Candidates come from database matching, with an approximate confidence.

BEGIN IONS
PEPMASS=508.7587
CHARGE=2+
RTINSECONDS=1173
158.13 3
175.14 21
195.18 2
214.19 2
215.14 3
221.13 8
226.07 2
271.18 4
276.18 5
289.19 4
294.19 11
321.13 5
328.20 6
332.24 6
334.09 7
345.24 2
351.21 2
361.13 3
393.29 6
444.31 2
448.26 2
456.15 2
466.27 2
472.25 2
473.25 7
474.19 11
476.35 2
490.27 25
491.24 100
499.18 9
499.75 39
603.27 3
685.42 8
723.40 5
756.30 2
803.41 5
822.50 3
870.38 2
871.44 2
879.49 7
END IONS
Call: HGVYLDANK [0.99]
Elemental formula: C45H69N13O14
Theoretical neutral mass: 1015.5087 Da
Explained intensity: 27%
Cleavages seen: 6 of 8
Protein match: Cysteinyl-tRNA ligase anticodon binding domain-containing protein (AB1Y20_007417, A0AB34IW13)
Location: 779-787
Explained peaks: 499.75 [parent-H2O 2+]; 294.19 [b3]; 685.42 [b6]; 879.49 [y8]; 332.24 [y3]; 276.18 [b3-H2O]; 723.40 [y6]; 822.50 [y7]; 195.18 [b2]; 756.30 [b7]; 870.38 [b8]

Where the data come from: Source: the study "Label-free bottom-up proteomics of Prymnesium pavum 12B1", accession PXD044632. The sample was prepared from Prymnesium parvum. The protease here was trypsin. Acquisition details: instrument Orbitrap Fusion, fragmentation CID. Low-resolution MS/MS; allow 0.5 m/z on fragment masses.